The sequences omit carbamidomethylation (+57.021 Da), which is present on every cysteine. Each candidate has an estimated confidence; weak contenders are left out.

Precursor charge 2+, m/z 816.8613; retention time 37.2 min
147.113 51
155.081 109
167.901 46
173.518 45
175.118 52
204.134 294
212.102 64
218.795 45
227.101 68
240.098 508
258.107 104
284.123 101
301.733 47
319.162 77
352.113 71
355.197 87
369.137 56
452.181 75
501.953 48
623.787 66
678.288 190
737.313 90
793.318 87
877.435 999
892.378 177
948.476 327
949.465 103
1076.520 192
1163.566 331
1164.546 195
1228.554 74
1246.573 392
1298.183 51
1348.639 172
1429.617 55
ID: EQEPEKVDTEEDGK, 0.99
PTMs: none
Calculated mass: 1631.7162 Da
Protein match: A-kinase anchor protein 12 (AKAP12, Q02952)
Residues: 329-342
Precursor neutral mass: 1631.708 Da
Interpreted peaks: y1 147.113; y2 204.134; y3 319.162; y6 678.288; y7 793.318; y8 892.378; y11 1246.573; y11^2 623.787; b2 258.107; b12 1429.617; y11-H2O 1228.554; b2-H2O 240.098; b3-H2O 369.137; internal-PEK 355.197

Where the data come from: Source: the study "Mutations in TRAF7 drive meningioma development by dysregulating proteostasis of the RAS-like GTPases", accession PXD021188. The sample was taken from Homo sapiens. The sample: material: primary meningeal cells; extract: tryptic digest, total proteome. enzyme=trypsin. Mass spectrometer: Q Exactive HF.